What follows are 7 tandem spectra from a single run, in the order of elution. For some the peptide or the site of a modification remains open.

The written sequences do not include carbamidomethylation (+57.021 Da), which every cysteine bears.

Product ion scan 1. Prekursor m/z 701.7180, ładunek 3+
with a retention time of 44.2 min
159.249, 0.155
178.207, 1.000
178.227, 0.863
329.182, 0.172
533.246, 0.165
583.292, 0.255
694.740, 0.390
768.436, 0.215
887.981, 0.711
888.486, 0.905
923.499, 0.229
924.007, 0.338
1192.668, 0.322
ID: KEAPPMEKPEVVK(gg)THLR
Estimated confidence: fairly confident, 90%
Alternative assignments: -
Theoretical neutral mass: 2102.1306 Da
Intensity explained: 51%
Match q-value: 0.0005
Protein match: Small ribosomal subunit protein uS19 (RPS15, P62841)
Location: 65-81
Stretches of unproven order: K1-E2, P4-K8, P9-V12, K13-R17
Assigned peaks: 888.486 y14^2+ iso1 | 887.981 y14^2+ | 924.007 y15^2+ iso1 | 1192.668 y9 | 923.499 y15^2+ | 768.436 y5 | 329.182 b3

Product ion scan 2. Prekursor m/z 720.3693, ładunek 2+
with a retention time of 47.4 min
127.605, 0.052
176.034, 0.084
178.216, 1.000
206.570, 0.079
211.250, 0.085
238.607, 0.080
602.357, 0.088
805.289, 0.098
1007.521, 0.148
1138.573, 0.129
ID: TSLMNQYVNK(gg)K
Estimated confidence: leaning, 80%
Alternative assignments: TSLMNQYVNKK(gg) [doubtful, 10%]
Protein match: Ras-related protein Rab-7a (RAB7A, P51149)
Location: 22-32
Assigned peaks for the first candidate: 1007.521 y7 | 1138.573 y8 | 602.357 y4

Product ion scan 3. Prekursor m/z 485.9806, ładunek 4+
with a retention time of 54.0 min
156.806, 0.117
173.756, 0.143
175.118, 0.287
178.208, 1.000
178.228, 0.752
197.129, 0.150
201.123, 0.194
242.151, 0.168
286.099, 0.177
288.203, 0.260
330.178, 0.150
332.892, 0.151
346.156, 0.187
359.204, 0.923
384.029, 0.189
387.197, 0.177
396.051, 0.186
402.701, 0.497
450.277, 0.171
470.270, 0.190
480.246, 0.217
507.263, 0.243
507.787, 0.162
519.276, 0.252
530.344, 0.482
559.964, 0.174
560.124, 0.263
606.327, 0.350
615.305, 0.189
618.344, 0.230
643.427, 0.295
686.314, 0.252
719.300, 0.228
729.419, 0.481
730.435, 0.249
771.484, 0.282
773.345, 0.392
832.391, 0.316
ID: SGK(gg)YDLDFKSPDDPSR
Estimated confidence: tentative, 60%
Alternative assignments: SGKYDLDFK(gg)SPDDPSR [doubtful, 25%]
Protein match: Alpha-enolase (ENO1, P06733)
Location: 254-269
Assigned peaks for the first candidate: 359.204 y3 | 773.345 y7 | 175.118 y1 | 686.314 y6 | 387.197 b3

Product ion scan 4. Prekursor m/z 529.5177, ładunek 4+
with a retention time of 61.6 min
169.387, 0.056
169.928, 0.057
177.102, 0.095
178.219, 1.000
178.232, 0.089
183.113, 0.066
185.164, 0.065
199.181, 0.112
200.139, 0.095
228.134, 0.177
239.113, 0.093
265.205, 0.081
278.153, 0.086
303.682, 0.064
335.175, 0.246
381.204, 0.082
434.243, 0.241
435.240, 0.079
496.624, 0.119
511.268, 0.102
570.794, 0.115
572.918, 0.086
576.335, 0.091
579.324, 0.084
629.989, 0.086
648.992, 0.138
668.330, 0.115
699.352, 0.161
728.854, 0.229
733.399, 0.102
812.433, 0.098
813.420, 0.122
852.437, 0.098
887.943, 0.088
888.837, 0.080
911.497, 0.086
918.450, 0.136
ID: INFDKYHPGYFGK(gg)VGMK
Estimated confidence: fairly confident, 90%
Alternative assignments: -
Theoretical neutral mass: 2114.0408 Da
Intensity explained: 26%
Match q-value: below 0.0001
Protein match: Large ribosomal subunit protein uL15 (RPL27A, P46776)
Location: 43-59
Stretches of unproven order: I1-N2, F3-D4, K5-H7, P8-F11, G12-K13, M16-K17
Assigned peaks: 335.175 y3 | 434.243 y4 | 228.134 b2 | 918.450 b7 | 813.420 y13^2+ | 733.399 y6 | 200.139 a2 | 278.153 y2 | 629.989 y15^3+

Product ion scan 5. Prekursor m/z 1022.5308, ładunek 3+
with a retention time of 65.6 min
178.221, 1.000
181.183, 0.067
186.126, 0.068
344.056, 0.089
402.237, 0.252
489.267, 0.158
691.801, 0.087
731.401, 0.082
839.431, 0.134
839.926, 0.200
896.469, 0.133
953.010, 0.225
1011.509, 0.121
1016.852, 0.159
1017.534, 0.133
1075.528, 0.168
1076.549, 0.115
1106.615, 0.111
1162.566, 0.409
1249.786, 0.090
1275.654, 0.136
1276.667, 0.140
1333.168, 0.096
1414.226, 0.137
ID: LKEGLDISHLQGQEELLSSQEK(gg)SPGTK
Estimated confidence: fairly confident, 90%
Alternative assignments: -
Theoretical neutral mass: 3064.5677 Da
Intensity explained: 45%
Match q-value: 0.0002
Protein match: Solute carrier family 12 member 2 (SLC12A2, P55011)
Location: 922-948
Stretches of unproven order: L1-L10, Q11-E15, S19-E21, P24-K27
Assigned peaks: 1162.566 y10 | 402.237 y4 | 839.926 b15^2+ iso1 | 1075.528 y9 | 1016.852 precursor-NH3^3+ | 489.267 y5 | 1276.667 y11 iso1 | 1275.654 y11 | 839.431 b15^2+ | 1106.615 b10 | 731.401 y6

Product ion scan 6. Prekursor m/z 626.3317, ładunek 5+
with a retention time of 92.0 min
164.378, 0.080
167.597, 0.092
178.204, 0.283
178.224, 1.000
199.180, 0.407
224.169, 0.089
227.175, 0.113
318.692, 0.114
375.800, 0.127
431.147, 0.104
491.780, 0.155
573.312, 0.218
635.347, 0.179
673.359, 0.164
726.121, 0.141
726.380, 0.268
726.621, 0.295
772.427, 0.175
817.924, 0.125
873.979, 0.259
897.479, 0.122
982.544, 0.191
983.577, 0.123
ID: LIPDSIGK(gg)DIEKACQSIYPLHDVFVR
Estimated confidence: doubtful, 30%
Alternative assignments: LIPDSIGKDIEK(gg)ACQSIYPLHDVFVR [doubtful, 30%]; anything else [tentative, 40%]
Assigned peaks for the first candidate: 199.180 a2 | 573.312 y9^2+ | 982.544 y8 | 635.347 y5 | 673.359 y11^2+ | 491.780 y8^2+ | 227.175 b2

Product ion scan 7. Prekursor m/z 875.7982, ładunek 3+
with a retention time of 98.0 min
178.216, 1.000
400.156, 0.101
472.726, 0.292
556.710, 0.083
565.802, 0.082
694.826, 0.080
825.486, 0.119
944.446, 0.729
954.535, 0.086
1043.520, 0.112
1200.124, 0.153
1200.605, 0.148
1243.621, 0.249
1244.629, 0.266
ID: ILPPGLLAYLESSDLVPEK(gg)DADR
Estimated confidence: tentative, 60%
Alternative assignments: anything else [tentative, 40%]
Assigned peaks: 944.446 y7 | 472.726 y7^2+ | 1200.124 y21^2+ | 1043.520 y8

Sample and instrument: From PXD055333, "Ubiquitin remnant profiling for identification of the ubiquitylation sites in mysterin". The sample under study is from Homo sapiens. Experimental condition: strain: HEK293T; material: cells; genotype: mysterin wild type overexpression; extract: K-ε-GG ubiquitin remnant peptide enrichment. The peptides result from digestion with trypsin. Instrument = Orbitrap Fusion Lumos; fragmentation = HCD.